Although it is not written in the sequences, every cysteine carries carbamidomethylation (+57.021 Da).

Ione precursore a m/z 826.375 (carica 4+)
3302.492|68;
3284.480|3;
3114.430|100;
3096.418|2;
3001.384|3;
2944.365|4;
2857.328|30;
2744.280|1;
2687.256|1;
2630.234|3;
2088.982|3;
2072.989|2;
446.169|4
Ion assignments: y22 2088.982, y28 2630.234, y29 +G 2687.256, y30 +G 2744.280, y31 +P(+15.99) 2857.328, y32 +S 2944.365, y33 +G 3001.384, b5 446.169, prec 3302.492
Best match: GM(+15.99)PGSP(+15.99)GGPGSDGKP(+15.99)GPP(+15.99)GSQGESGRP(+15.99)GPP(+15.99)GPSGPR
P(correct): 0.10
Lower-ranked matches: GMP(+15.99)GSP(+15.99)GGPGSDGKP(+15.99)GPP(+15.99)GSQGESGRP(+15.99)GP(+15.99)PGPSGPR (0.10); GM(+15.99)PGSP(+15.99)GGP(+15.99)GSDGKP(+15.99)GPP(+15.99)GSQGESGRP(+15.99)GPPGPSGPR (0.10)
The peaks do not settle the modification site.

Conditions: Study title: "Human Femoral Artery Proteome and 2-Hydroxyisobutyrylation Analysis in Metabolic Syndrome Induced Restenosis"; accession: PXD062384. The sample derives from Homo sapiens. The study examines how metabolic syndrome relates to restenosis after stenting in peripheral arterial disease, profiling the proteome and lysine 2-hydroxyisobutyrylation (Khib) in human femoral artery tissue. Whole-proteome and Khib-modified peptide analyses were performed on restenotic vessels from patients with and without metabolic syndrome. Proteins were proteolysed with trypsin. Instrument: timsTOF Pro. The peak lists were processed by MaxQuant, which moves fragments of known charge to their 1+ m/z.